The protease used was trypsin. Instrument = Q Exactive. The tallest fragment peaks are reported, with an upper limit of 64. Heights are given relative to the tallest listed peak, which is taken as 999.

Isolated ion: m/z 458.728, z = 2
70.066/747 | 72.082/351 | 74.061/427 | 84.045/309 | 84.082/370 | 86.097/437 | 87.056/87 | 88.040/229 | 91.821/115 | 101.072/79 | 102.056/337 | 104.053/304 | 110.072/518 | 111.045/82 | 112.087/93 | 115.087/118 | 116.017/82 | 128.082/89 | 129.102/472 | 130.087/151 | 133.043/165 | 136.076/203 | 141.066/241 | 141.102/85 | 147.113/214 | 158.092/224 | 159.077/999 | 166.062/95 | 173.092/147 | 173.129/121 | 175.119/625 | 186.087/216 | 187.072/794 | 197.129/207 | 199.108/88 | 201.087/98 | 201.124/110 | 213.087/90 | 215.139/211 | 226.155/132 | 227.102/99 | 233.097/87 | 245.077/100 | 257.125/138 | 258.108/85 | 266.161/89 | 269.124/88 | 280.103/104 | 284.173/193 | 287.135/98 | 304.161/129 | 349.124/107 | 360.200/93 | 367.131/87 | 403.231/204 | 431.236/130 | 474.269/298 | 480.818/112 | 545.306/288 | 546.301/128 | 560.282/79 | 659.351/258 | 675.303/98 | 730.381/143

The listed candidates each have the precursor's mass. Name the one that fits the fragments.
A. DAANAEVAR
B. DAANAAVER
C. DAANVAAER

Option B, DAANAAVER.

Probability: 0.99
Peaks accounted for:
* 72.08 = imm(V)
* 84.05 = imm(E-H2O)
* 87.06 = imm(N)
* 88.04 = a1
* 102.06 = imm(E)
* 112.09 = imm(R-NH3)
* 158.09 = y1-NH3
* 159.08 = a2
* 175.12 = y1
* 187.07 = b2
* 257.13 = int(AAN)
* 258.11 = b3
* 287.14 = y2-NH3
* 304.16 = y2
* 403.23 = y3
* 474.27 = y4
* 545.31 = y5
* 659.35 = y6
* 730.38 = y7